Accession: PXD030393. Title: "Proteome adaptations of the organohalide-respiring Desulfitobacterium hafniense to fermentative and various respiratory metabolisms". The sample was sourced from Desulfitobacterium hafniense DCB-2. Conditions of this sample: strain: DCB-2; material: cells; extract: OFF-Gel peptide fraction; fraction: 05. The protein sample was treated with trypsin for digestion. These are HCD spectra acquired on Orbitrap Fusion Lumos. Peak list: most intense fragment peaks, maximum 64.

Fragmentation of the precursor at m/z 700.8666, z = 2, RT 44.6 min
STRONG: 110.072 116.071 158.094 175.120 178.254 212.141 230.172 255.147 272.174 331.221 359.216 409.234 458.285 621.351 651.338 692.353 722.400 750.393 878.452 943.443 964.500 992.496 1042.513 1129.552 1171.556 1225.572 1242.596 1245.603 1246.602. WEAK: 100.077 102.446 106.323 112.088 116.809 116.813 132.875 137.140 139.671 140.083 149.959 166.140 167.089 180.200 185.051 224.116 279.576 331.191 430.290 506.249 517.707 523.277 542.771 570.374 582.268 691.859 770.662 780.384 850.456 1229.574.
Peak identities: 175.120 [y1 +R], 272.174 [y2 +P], 409.234 [y3 +H], 523.277 [y4 +N], 651.338 [y5 +Q], 780.384 [y6 +E], 943.443 [y7 +Y], 1042.513 [y8 +V], 359.216 [b1 +[TMT6plex]-E], 458.285 [b2 +V], 621.351 [b3 +Y], 750.393 [b4 +E], 878.452 [b5 +Q], 992.496 [b6 +N], 1129.552 [b7 +H], 158.094 [y1-NH3], 255.147 [y2-NH3], 506.249 [y4-NH3], 331.221 [a1], 430.290 [a2], 722.400 [a4], 850.456 [a5], 964.500 [a6], 691.859 [p-H2O++], 692.353 [p-NH3++], 110.072 [imm. H], 112.088 [imm. R-NH3], 230.172 [tag ion]
Possible peptides:
  [TMT6plex]-EVYEQNHPR (prob. 99%)
Modifications: a TMT 6/10/11-plex tag on the N-terminus | Theoretical neutral mass: 1399.7047 Da | Matched intensity: 66% | Backbone bonds with an ion: 8 of 8 | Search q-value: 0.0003 | Protein match: Tyrosine recombinase XerC (xerC, B8FRH1)